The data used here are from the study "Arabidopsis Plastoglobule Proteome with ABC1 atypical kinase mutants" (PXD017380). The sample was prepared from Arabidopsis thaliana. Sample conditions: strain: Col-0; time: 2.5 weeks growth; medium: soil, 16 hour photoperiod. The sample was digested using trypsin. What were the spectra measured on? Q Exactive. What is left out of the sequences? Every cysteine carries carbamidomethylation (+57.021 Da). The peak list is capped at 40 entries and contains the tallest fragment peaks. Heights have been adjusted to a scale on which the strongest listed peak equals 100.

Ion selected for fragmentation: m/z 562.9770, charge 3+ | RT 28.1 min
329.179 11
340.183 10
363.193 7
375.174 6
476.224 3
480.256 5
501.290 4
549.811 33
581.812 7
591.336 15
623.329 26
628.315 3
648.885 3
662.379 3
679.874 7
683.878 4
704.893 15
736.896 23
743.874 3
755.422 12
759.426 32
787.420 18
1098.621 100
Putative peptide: LTNIM[Oxidation]PGGKPISVTDK, high, 99%
PTMs: oxidation on M5; Calculated monoisotopic mass: 1685.9022 Da; Cleavages seen: 9 of 15; Neutral mass: 1685.909 Da; Order not fixed by the main ion series: G7-K9, I11-V13, T14-K16
Ions assigned: 363.193 is y3 | 662.379 is y6 | 759.426 is y7 | 501.290 is y10^2+ | 1098.621 is y11 | 549.811 is y11^2+ | 623.329 is y12^2+ | 679.874 is y13^2+ | 736.896 is y14^2+ | 787.420 is y15^2+ | 329.179 is b3 | 591.336 is y12-CH4SO^2+ | 704.893 is y14-CH4SO^2+ | 755.422 is y15-CH4SO^2+ | 375.174 is internal NIM[Oxidation]